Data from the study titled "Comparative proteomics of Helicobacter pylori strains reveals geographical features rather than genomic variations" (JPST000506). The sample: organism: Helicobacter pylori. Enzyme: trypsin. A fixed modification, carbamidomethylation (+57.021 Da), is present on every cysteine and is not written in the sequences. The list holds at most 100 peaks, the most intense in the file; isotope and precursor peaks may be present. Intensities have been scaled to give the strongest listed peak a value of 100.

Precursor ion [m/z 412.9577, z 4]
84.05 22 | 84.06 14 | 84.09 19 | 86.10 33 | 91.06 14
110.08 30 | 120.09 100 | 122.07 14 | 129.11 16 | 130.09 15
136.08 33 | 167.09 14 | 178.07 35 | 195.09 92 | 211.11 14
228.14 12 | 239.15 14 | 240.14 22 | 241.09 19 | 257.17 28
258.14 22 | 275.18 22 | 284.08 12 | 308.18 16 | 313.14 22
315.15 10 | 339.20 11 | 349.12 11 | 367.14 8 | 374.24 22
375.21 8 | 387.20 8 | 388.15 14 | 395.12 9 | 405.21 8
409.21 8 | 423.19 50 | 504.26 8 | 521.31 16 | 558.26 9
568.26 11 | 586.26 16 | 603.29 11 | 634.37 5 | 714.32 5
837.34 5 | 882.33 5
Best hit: GHLDYQEGDLFVQK (0.99)
Formula: C74H109N19O24 | Precursor error: +7.5 ppm | Measured neutral mass: 1647.802 Da | Order not shown by the fragments: G1-H2, E7-G8, Q13-K14
Labelled peaks:
275.18 → y2
374.24 → y3
521.31 → y4
634.37 → y5
375.21 → y6^2
195.09 → b2
308.18 → b3
423.19 → b4
586.26 → b5
714.32 → b6
258.14 → y2-NH3
504.26 → y4-NH3
568.26 → b5-H2O
167.09 → a2
558.26 → a5